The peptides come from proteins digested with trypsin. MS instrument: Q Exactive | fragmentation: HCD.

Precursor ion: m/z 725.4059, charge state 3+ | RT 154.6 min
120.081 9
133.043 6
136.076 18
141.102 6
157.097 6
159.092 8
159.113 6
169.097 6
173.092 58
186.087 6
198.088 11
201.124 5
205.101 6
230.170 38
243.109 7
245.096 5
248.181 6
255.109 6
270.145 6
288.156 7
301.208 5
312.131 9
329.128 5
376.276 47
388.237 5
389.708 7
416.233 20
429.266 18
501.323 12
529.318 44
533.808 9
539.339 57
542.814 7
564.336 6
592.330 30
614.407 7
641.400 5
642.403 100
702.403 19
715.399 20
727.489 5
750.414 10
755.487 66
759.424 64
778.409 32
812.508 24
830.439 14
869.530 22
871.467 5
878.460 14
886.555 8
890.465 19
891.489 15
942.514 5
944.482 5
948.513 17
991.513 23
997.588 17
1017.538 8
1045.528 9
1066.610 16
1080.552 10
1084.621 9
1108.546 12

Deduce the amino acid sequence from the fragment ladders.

The precursor ion (m/z 725.4059, charge 3+) has a neutral mass of 2173.196 Da.

The y-ion series, read from the C-terminus, with a start of 19.018 (water plus a proton):
y1 376.276: +357.258 = K(+229.16)
y2 539.339: +163.063 = Y
y3 702.403: +163.064 = Y
y4 759.424: +57.021 = G
y5 890.465: +131.041 = M
y6 991.513: +101.048 = T
From: last y ion; to: whole peptide (MH+); difference: 1182.69 = a gap (residues unknown)

b series from the N-terminal end, starting value H+ (1.007):
b? 416.233: +415.226 = possibly W, or A + D, or E + G, after taking off the terminal +229.16 (order not shown)
b? 529.318: +113.085 = L/I
b? 642.403: +113.085 = L/I
b? 755.487: +113.084 = L/I
b? 812.508: +57.021 = G
b? 869.530: +57.022 = G
b? 997.588: +128.058 = Q
b? 1084.621: +87.033 = S

Given the precursor mass, the b ion at 1084.621 and the y ion at 991.513 break bonds that are 99.08 apart: V

Putting the steps together: (415.226 Da)LLLGGQSVTMGYYK[+229.1629]. This is not a full sequence. Mass does not tell L from I, so L stands for either.

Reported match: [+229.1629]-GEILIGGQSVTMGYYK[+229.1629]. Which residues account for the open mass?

415.226 = [+229.1629]-GE (calculated 415.227)
Whole peptide: calculated 2173.186 Da, measured 2173.196.

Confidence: near certain, 99%
Annotated peaks:
ion	m/z
Y immonium	136.076
internal GQ	186.087
internal VT	201.124
tag ion	230.170
internal GGQ	243.109
internal SVT-H2O	270.145
internal SVT	288.156
y1	376.276
a2	388.237
b2	416.233
a3	501.323
b3	529.318
y2	539.339
a4	614.407
b4	642.403
y3	702.403
a5	727.489
b5	755.487
y4	759.424
b6	812.508
b7	869.530
y14-NH3^2+	871.467
y5	890.465
y6	991.513
b8	997.588
b9-H2O	1066.610
b9	1084.621